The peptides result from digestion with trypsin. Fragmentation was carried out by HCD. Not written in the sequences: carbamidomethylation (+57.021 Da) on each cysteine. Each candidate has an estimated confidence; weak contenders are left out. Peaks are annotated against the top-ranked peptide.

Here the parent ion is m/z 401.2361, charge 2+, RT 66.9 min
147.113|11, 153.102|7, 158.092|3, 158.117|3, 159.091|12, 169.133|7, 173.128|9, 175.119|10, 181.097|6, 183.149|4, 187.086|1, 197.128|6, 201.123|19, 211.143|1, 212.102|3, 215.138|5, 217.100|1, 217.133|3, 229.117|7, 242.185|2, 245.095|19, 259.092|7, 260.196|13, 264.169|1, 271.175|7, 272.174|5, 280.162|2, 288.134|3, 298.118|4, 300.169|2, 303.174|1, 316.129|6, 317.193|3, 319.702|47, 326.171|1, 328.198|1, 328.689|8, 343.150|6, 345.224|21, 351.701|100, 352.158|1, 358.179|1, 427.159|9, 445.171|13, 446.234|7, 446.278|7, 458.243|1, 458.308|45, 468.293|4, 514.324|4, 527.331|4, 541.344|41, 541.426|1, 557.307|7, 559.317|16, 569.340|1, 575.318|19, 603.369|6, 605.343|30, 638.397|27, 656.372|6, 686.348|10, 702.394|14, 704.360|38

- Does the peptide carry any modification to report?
  Yes, this peptide has oxidation on M3.

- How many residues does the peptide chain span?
  Peptide length = 7 residues.

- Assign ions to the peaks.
  y(1)-NH3 = 158.092, a(2) = 169.133, y(1) = 175.119, b(2) = 197.128, y(2)-NH3 = 271.175, y(5)^2+ = 303.174, y(6)-CH4SO^2+ = 319.702, y(3)-NH3 = 328.198, y(3) = 345.224, y(6)^2+ = 351.701, internal PM(ox)I = 358.179, y(4) = 458.308, y(5)-CH4SO = 541.344, y(5) = 605.343, y(6)-CH4SO = 638.397, y(6) = 702.394

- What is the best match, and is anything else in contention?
  * VPM(ox)IGIR - almost certain

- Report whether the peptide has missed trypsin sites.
  None present.

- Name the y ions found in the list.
  y1, y3, y4, y5 and y6.